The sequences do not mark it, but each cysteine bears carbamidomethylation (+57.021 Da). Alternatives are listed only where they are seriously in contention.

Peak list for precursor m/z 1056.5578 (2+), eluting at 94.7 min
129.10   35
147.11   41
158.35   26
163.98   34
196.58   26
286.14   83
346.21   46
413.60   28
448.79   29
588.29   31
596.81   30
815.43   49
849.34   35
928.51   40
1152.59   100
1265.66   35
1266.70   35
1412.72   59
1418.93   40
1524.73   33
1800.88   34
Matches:
* GLDVDSLFISHIQVNQAQK 0.90
Formula: C93H150N26O30
Theoretical neutral mass: 2111.1011 Da
Precursor error: -0.0 ppm
Bonds covered: 9 of 18
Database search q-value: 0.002
Neutral mass: 2111.101 Da
Order not shown by the fragments: G1-D3, V4-L7, S10-H11, Q13-V14, N15-Q16, A17-Q18
Assigned peaks:
129.10   35 y_1-H2O
147.11   41 y_1
158.35   26 ?
163.98   34 ?
196.58   26 ?
286.14   83 b_3
346.21   46 y_3
413.60   28 ?
448.79   29 ?
588.29   31 y_5
596.81   30 ?
815.43   49 y_7
849.34   35 ?
928.51   40 y_8
1152.59   100 y_10
1265.66   35 y_11
1266.70   35 ?
1412.72   59 y_12
1418.93   40 ?
1524.73   33 ?
1800.88   34 ?

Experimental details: Experimental condition: organism: Nicotiana benthamiana. Digestion protease: trypsin. Note that the data were acquired on Orbitrap Exploris 480 with HCD fragmentation.